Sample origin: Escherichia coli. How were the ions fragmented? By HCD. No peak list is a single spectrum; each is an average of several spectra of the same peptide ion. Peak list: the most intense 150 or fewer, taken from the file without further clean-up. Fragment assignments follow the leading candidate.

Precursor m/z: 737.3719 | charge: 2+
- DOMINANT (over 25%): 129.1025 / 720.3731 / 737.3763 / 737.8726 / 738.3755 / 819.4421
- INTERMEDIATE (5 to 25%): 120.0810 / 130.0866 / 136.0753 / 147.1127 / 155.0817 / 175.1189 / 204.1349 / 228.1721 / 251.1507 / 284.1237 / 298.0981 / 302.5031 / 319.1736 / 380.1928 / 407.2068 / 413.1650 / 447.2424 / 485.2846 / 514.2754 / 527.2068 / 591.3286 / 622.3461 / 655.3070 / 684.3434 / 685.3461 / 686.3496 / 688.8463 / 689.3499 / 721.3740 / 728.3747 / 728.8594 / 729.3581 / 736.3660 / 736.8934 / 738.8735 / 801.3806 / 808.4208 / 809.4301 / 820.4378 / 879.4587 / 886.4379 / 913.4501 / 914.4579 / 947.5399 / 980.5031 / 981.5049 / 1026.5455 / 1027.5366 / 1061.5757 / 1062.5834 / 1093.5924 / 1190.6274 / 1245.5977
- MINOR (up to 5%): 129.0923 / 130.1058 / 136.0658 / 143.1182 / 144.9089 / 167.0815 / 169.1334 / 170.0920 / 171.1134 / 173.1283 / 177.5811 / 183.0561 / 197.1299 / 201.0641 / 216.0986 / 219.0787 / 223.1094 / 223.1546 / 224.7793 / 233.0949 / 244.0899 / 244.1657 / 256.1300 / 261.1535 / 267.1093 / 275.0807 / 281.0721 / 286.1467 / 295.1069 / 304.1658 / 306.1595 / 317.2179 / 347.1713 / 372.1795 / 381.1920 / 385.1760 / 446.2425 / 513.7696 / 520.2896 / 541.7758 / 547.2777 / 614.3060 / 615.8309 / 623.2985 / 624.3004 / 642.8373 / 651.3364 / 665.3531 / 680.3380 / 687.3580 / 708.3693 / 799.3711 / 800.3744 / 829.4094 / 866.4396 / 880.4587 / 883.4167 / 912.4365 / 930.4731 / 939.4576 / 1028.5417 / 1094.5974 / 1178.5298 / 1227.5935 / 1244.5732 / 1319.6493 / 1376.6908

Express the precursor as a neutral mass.
1472.729 Da. Working: subtract the proton mass 1.00728 from the m/z, then multiply by 2.

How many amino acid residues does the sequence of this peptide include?
13 residues.

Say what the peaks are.
* 175.1189 = y1 +R
* 306.1595 = y2 +M
* 407.2068 = y3 +T
* 520.2896 = y4 +I
* 591.3286 = y5 +A
* 720.3731 = y6 +E
* 819.4421 = y7 +V
* 947.5399 = y8 +K
* 1061.5757 = y9 +N
* 1190.6274 = y10 +E
* 1319.6493 = y11 +E
* 1376.6908 = y12 +G
* 688.8463 = y12^2
* 155.0817 = b2 +PG
* 284.1237 = b3 +E
* 413.1650 = b4 +E
* 527.2068 = b5 +N
* 655.3070 = b6 +K
* 883.4167 = b8 +VE
* 651.3364 = y11-18^2
* 680.3380 = y12-17^2
* 256.1300 = a3
* 385.1760 = a4
* 728.3747 = p-18^2
* 728.8594 = p-17^2
* 737.3763 = p^2
* 689.3499 = y12^2 iso1
* 721.3740 = y6 iso1
* 729.3581 = p-17^2 iso1
* 737.8726 = p^2 iso1
* 738.3755 = p^2 iso2
* 738.8735 = p^2 iso3
* 820.4378 = y7 iso1
* 1062.5834 = y9 iso1

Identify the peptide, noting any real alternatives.
PGEENKVEAITMR
Confidence: 99%

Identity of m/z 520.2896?
Identity of m/z 520.2896: y4 - the last 4 residues (ITMR), charge 1+.

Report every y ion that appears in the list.
y1, y2, y3, y4, y5, y6, y7, y8, y9, y10, y11 and y12.